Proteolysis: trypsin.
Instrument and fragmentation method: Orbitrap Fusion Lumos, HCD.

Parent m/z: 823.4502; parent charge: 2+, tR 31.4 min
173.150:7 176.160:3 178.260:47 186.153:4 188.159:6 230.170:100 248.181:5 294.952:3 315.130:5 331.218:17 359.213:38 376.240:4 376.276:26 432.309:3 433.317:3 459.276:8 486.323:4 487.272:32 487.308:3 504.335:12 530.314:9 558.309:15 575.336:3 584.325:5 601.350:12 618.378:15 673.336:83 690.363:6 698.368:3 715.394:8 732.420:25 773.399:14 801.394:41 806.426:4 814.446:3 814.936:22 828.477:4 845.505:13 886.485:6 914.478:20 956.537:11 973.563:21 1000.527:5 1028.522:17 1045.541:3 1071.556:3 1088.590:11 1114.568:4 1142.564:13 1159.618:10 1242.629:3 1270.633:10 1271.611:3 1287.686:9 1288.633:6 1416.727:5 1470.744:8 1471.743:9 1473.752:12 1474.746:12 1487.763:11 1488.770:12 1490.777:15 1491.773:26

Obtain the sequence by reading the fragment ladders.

Given a precursor m/z of 823.4502 and a charge of 2+, the neutral mass equals 1644.886 Da.

y-ion series, C-terminus onward, starting at 19.018 (water plus a proton):
y1 376.276: +357.258 = K(+229.16)
y2 504.335: +128.059 = Q
y3 618.378: +114.043 = N
y4 732.420: +114.042 = N
y5 845.505: +113.085 = L/I
y6 973.563: +128.058 = Q
y7 1088.590: +115.027 = D
y8 1159.618: +71.028 = A
y9 1287.686: +128.068 = Q
Difference between MH+ and the last y ion: 358.21 = E with the terminal +229.16

Series: b; read from: N-terminus; start: a proton (1.007):
b1 359.213: +358.206 = E with the terminal +229.16
b2 487.272: +128.059 = Q
b3 558.309: +71.037 = A
b4 673.336: +115.027 = D
b5 801.394: +128.058 = Q
b6 914.478: +113.084 = L/I
b7 1028.522: +114.044 = N
b8 1142.564: +114.042 = N
b9 1270.633: +128.069 = Q
MH+ minus water minus the last b ion: 357.25 = K(+229.16)

The peptide that matches is (tmt)-EQADQLNNQK(tmt), with a calculated mass of 1644.884 Da. These steps cannot tell L from I.

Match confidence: 99%
Fragment ions:
y1 +K(tmt): 376.28
y2 +Q: 504.34
y3 +N: 618.38
y4 +N: 732.42
y5 +L: 845.51
y6 +Q: 973.56
y7 +D: 1088.59
y8 +A: 1159.62
y9 +Q: 1287.69
b1 +(tmt)-E: 359.21
b2 +Q: 487.27
b3 +A: 558.31
b4 +D: 673.34
b5 +Q: 801.39
b6 +L: 914.48
b7 +N: 1028.52
b8 +N: 1142.56
b9 +Q: 1270.63
y2-H2O: 486.32
y2-NH3: 487.31
y3-NH3: 601.35
y4-NH3: 715.39
y5-NH3: 828.48
y6-NH3: 956.54
y7-NH3: 1071.56
a1: 331.22
a2: 459.28
a3: 530.31
a5: 773.40
a6: 886.49
a7: 1000.53
a8: 1114.57
a9: 1242.63
precursor-H2O++: 814.45
precursor-NH3++: 814.94
internal-QAD: 315.13
whole tag: 230.17